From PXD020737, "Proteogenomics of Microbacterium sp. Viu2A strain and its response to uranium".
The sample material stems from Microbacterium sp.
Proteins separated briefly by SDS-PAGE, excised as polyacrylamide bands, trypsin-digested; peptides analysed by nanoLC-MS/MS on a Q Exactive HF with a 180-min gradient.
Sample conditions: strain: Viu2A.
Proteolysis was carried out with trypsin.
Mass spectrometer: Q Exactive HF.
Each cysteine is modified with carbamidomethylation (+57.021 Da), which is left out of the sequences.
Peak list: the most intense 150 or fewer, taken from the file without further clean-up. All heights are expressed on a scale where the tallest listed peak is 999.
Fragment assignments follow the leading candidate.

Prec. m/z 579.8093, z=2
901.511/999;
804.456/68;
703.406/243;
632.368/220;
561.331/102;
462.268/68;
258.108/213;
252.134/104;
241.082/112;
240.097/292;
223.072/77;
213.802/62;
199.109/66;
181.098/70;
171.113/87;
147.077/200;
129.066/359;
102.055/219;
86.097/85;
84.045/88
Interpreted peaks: 462.268 (y4), 561.331 (y5 +V), 632.368 (y6 +A), 703.406 (y7 +A), 804.456 (y8 +T), 901.511 (y9 +P), 258.108 (b2 +EQ), 240.097 (b2-H2O), 241.082 (b2-NH3), 102.055 (a1), 171.113 (int AV), 181.098 (int PT-H2O), 199.109 (int PT), 84.045 (imm(E-H2O)), 86.097 (imm(L/I))
Candidates, best first:
  EQPTAAVISSR | 99%
Error: -0.0 ppm
Bond coverage: 6 of 10
From protein: Glycerol-3-phosphate dehydrogenase [NAD(P)+] (gpsA, A0AAJ5SL08)
Observed mass: 1157.604 Da